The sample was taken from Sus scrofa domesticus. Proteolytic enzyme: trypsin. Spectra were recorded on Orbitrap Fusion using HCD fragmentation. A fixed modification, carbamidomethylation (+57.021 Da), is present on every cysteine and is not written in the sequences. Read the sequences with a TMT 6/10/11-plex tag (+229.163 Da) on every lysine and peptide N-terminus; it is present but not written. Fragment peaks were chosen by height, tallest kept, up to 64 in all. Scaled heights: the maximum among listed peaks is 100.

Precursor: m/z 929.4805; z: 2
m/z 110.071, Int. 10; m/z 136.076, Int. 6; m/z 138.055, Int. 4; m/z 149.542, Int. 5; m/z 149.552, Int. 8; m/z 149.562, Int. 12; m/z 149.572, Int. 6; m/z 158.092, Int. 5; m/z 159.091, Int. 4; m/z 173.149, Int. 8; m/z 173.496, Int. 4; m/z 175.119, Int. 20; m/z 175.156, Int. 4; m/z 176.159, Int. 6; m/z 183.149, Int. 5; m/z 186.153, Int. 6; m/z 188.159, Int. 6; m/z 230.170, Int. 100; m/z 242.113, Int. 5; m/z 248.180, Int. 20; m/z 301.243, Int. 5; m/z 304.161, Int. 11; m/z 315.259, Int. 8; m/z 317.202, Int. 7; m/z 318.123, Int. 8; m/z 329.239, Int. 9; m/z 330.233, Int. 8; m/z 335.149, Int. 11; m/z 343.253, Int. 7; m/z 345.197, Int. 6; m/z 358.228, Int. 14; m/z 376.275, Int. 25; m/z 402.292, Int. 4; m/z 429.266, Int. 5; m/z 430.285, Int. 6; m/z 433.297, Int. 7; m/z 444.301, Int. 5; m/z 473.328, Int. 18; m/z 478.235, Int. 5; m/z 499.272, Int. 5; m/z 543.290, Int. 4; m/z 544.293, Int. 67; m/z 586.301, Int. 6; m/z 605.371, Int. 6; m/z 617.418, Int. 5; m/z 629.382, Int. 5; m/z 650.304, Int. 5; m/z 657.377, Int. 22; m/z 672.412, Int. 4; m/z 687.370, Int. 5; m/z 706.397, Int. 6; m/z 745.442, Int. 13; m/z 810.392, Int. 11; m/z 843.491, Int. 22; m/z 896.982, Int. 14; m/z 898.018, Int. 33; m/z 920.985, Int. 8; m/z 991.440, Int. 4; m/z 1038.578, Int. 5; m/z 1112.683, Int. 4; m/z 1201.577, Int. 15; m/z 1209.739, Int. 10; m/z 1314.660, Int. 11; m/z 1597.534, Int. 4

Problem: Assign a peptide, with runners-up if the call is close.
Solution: {"QADIPINGWAVECR": "very strong, 99%"}

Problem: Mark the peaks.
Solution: {"y1-17": 158.092, "imm. W": 159.091, "y1": 175.119, "tag ion": 230.170, "y2-17": 318.123, "a1": 330.233, "y2": 335.149, "b1": 358.228, "b2": 429.266, "b3": 544.293, "a4": 629.382, "b4": 657.377, "y8": 991.440, "b8": 1038.578, "y10": 1201.577, "y11": 1314.660}

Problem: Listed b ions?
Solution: b1, b2, b3, b4 and b8.

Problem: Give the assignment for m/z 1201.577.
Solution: m/z 1201.577 is labelled y10, which refers to the last 10 residues (PINGWAVECR), charge 1+.